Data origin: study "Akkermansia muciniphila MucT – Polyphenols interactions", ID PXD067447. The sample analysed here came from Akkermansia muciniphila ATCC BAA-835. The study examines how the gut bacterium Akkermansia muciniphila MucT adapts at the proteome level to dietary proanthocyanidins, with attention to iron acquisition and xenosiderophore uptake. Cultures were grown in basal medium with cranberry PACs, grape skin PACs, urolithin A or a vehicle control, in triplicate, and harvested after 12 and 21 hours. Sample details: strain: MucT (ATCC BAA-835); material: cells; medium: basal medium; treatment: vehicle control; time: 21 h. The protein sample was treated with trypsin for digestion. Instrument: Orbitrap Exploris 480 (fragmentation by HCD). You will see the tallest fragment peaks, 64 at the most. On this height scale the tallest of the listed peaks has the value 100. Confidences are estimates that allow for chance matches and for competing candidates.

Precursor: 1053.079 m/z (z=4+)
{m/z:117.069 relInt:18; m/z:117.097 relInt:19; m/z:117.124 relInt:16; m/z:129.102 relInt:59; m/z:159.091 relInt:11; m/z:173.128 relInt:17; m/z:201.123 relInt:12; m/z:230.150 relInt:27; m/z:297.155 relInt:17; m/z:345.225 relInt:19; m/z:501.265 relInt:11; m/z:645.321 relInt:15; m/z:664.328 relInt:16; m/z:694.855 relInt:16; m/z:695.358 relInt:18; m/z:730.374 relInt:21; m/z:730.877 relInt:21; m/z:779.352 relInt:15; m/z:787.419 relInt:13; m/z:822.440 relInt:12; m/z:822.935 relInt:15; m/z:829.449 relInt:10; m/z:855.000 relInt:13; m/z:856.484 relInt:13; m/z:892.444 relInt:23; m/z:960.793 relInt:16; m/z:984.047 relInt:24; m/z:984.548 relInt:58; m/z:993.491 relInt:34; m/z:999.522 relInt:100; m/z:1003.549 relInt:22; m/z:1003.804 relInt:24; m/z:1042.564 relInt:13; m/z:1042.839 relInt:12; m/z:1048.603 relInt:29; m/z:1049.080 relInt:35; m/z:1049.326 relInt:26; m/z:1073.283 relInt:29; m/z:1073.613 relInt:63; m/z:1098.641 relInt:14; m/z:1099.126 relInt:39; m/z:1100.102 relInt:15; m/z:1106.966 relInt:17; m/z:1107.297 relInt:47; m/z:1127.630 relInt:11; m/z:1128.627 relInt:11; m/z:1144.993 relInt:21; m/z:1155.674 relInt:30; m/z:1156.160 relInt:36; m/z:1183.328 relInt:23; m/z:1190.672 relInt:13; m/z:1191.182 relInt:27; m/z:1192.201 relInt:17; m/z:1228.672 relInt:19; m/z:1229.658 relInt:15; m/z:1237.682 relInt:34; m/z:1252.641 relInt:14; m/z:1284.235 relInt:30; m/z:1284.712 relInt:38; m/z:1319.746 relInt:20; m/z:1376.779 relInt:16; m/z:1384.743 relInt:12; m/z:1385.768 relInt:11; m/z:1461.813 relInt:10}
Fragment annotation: 345.225: y3 +AVR | 999.522: y9 | 1127.630: y10 +K | 1228.672: y11 +T | 1384.743: y13 +GV | 984.047: y19++ | 1098.641: y21++ +TK | 1190.672: y23++ +AI | 201.123: b2 +TV | 501.265: b5 +GDK | 664.328: b6 +Y | 779.352: b7 +D | 892.444: b8 +I | 993.491: b9 +T | 645.321: b12++ +PAQ | 694.855: b13++ +V | 730.374: b14++ +A | 822.440: b16++ +LA | 173.128: a2 | 230.150: a3 | 297.155: int(PAQ) | 159.091: imm W | 695.358: b13++ isotope | 730.877: b14++ isotope | 822.935: b16++ isotope | 1128.627: y10 isotope | 1191.182: y23++ isotope
ID: TVGDKYDITPAQVALAWAITKGTTPIIGVTKPSQVQDAVR
Confidence: high, 90%
Modified residues: none; Intensity explained: 37%; Bond coverage: 18 of 39